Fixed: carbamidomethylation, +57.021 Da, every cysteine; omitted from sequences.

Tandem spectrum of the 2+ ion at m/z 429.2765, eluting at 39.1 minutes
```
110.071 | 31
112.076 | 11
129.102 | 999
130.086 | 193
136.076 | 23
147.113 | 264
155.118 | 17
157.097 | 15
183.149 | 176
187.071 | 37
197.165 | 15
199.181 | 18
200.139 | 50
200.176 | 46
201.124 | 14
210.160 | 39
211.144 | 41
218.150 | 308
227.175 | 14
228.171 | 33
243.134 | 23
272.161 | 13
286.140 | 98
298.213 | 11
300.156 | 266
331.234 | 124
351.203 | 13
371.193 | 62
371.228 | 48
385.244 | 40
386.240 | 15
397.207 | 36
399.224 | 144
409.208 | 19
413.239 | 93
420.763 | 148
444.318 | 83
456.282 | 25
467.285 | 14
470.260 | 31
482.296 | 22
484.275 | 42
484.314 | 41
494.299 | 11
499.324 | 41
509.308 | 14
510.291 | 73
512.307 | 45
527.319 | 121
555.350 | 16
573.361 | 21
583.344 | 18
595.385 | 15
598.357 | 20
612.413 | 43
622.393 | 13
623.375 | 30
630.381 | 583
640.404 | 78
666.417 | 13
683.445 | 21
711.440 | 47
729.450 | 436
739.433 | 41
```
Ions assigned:
147.113 y1 +K
218.150 y2 +A
331.234 y3 +I
444.318 y4 +L
573.361 y5 +E
630.381 y6 +G
729.450 y7 +V
228.171 b2 +KV
527.319 b5 +GEL
640.404 b6 +I
711.440 b7 +A
129.102 y1-H2O
130.086 y1-NH3
200.139 y2-H2O
201.124 y2-NH3
555.350 y5-H2O
210.160 b2-H2O
211.144 b2-NH3
397.207 b4-NH3
509.308 b5-H2O
510.291 b5-NH3
622.393 b6-H2O
623.375 b6-NH3
200.176 a2
499.324 a5
683.445 a7
420.763 prec-NH3 2+
157.097 internal VG
187.071 internal GE
199.181 internal LI-CO
227.175 internal LI
243.134 internal EL
286.140 internal VGE
298.213 internal LIA
300.156 internal GEL
399.224 internal VGEL
413.239 internal GELI
Match: KVGELIAK
Assignment confidence: 99%
Runners-up: none found
Modified residues: none
Molecular formula: C39H72N10O11
Mass error: +0.3 ppm
Explained intensity: 84%
Cleavages seen: 7 of 7
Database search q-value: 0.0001
Source protein: Large ribosomal subunit protein uL18 (rplR, A0A857DGK0)
Residues: 78-85

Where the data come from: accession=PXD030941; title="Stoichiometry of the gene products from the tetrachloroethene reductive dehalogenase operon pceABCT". Organism(s): Dehalobacter restrictus. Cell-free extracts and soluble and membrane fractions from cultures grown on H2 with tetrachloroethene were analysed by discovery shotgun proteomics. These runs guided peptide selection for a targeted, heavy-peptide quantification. Enzyme: trypsin. Instrument: Orbitrap Exploris 480; fragmentation: HCD.